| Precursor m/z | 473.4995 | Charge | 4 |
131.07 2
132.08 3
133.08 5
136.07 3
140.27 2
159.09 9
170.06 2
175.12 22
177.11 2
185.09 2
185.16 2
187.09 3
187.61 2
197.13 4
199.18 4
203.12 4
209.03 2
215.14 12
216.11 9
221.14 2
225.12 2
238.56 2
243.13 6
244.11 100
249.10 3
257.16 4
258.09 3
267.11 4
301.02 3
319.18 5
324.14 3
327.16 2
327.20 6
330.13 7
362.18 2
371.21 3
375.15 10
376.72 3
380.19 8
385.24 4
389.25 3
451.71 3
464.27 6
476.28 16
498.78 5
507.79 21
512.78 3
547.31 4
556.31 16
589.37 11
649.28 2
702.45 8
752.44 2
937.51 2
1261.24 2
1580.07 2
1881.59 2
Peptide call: LEHWVDPSGTPIRLDR
Certainty: highly likely
Mods: none
Chemical formula: C84H131N25O25
Share of listed intensity explained: 34%
Organism: Nitrospira moscoviensis
Matched peaks: {"W immonium": 159.09, "y1": 175.12, "a2": 215.14, "b2-H2O": 225.12, "b2": 243.13, "y6+++": 257.16, "b3-H2O": 362.18, "y10+++": 371.21, "y6-NH3++": 376.72, "b3": 380.19, "y6++": 385.24, "y8++": 464.27, "y9-H2O++": 498.78, "y9++": 507.79, "y10-H2O++": 547.31, "y10++": 556.31, "y6-NH3": 752.44}

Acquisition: Taxonomy: Nitrospira moscoviensis. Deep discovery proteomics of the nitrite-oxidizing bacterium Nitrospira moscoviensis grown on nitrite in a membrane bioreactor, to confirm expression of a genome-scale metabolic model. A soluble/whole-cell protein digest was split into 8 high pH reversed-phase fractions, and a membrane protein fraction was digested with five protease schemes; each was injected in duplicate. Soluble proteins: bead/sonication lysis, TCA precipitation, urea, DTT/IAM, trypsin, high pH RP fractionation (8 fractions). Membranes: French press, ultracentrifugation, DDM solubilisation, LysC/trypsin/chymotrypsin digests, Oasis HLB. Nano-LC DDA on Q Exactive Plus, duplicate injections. The sample: run type: fraction series; strain: M-1; genome: NZ_CP011801.1; material: cells; medium: NOB mineral salts medium with nitrite; setting: membrane bioreactor, steady state; extract: soluble protein fraction, high pH reversed-phase fractionated; fraction: high pH fraction 8. The digestion used trypsin.